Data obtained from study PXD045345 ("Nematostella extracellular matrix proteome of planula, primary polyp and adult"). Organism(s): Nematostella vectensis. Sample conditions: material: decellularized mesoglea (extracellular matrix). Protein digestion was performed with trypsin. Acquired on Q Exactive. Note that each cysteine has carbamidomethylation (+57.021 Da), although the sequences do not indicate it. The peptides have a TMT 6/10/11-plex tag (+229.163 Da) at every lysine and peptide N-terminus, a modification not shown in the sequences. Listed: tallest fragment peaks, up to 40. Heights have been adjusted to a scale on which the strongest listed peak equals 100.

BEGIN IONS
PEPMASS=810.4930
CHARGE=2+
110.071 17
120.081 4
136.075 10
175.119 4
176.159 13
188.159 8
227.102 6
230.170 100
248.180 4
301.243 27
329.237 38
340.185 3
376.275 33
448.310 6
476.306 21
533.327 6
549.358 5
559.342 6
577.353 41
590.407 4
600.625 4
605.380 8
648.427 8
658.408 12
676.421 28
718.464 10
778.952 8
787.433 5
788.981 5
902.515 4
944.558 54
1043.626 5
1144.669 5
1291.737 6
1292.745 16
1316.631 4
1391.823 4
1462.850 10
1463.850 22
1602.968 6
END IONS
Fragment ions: 230.170 cleaved tag, 944.558 y6, 577.353 b3, 329.237 b1, 376.275 y1, 676.421 b4, 301.243 a1, 476.306 b2, 658.408 b4-H2O, 718.464 y4, 648.427 a4, 605.380 y3, 227.102 internal PE, 559.342 b3-H2O, 1291.737 y9, 448.310 a2, 1144.669 y8, 1043.626 y7, 549.358 a3, 120.081 imm. F, 902.515 b6, 340.185 internal PEL
Interpretation: VFTVPELQTK
Confidence: 0.99
Lower-ranked matches: none found
Mods: only the fixed ones; Molecular formula: C70[13C]8H128N14[15N]2O20; Calculated monoisotopic mass: 1618.9700 Da; Bond coverage: 7 of 9; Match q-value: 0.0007; Observed mass: 1618.971 Da